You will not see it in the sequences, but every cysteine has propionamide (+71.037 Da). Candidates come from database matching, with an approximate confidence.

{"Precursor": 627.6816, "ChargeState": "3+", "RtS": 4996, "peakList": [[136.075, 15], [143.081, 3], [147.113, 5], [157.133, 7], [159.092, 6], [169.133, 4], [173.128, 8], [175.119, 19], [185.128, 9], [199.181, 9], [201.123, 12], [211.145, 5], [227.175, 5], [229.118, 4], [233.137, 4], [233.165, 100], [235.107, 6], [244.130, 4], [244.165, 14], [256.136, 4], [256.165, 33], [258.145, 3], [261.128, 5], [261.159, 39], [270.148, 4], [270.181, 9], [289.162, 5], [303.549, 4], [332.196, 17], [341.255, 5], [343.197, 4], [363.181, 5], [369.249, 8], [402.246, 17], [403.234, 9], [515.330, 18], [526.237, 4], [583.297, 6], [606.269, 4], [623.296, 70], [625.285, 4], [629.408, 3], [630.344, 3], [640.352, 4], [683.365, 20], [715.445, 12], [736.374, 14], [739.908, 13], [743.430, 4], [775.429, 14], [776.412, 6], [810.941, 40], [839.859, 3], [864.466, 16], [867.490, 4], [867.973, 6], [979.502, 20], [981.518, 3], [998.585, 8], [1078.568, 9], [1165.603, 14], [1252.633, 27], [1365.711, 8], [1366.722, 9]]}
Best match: FLAAIISSVDKIPYGMR, 99%
PTMs: none | Chemical formula: C87H141N21O23S | Explained intensity: 78% | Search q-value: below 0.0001 | Taxon: Bos taurus
Peak labels: 175.119: y1 | 363.181: y3 | 526.237: y4 | 623.296: y5 | 736.374: y6 | 864.466: y7 | 979.502: y8 | 1078.568: y9 | 1165.603: y10 | 583.297: y10++ | 1252.633: y11 | 1365.711: y12 | 683.365: y12++ | 739.908: y13++ | 775.429: y14++ | 810.941: y15++ | 867.490: y16++ | 261.159: b2 | 332.196: b3 | 403.234: b4 | 629.408: b6 | 606.269: y5-NH3 | 233.165: a2 | 143.081: int. AA | 157.133: int. LA-CO | 173.128: int. IS-CO | 185.128: int. LA | 199.181: int. II-CO | 201.123: int. IS | 211.145: int. IP | 227.175: int. II | 244.130: int. DK | 256.165: int. LAA | 343.197: int. VDK | 369.249: int. LAAI | 136.075: imm. Y | 1366.722: y12 isotope

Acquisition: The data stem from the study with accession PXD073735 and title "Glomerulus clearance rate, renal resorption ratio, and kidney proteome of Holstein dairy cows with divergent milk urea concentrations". The specimen is from Bos taurus. Sample conditions: strain: German Holstein; material: kidney cortex and medulla; medium: total mixed ration, 15% crude protein. Peptides were produced with trypsin as the protease. What were the spectra measured on? Q Exactive HF.